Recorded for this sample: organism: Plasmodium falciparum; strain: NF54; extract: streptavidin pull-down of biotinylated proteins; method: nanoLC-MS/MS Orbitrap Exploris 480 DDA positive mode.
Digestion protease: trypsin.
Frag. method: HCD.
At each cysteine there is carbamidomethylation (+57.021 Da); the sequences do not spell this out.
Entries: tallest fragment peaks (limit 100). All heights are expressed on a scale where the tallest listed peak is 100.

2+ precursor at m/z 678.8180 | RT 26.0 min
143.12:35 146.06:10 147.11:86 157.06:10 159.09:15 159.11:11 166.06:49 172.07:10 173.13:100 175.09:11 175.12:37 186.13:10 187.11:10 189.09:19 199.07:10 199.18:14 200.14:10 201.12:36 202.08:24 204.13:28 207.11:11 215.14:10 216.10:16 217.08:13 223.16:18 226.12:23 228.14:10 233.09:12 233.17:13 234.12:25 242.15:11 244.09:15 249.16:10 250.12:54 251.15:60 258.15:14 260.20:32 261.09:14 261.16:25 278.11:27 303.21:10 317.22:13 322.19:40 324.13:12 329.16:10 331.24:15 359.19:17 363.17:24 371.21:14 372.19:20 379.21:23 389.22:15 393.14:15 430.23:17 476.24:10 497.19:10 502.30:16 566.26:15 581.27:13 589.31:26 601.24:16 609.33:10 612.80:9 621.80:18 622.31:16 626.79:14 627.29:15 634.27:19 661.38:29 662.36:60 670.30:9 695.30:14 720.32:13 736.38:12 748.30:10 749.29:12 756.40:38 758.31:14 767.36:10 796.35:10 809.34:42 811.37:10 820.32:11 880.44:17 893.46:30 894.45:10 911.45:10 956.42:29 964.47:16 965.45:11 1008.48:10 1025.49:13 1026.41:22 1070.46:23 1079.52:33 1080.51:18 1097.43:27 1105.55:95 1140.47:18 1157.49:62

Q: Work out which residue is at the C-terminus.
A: K = lysine.

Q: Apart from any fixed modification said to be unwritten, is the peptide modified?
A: No.

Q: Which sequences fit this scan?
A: NYDAHFYDALK
Match probability: 99%

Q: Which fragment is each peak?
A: 147.11 [y1], 250.12 [a2], 260.20 [y2], 261.09 [b2-NH3], 278.11 [b2], 324.13 [DAH internal], 331.24 [y3], 393.14 [b3], 601.24 [b5], 609.33 [y5], 612.80 [y10-H2O 2+], 621.80 [y10 2+], 670.30 [prec-NH3 2+], 748.30 [b6], 756.40 [y6], 893.46 [y7], 1079.52 [y9], 1097.43 [b9]

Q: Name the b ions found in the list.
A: b2, b3, b5, b6 and b9.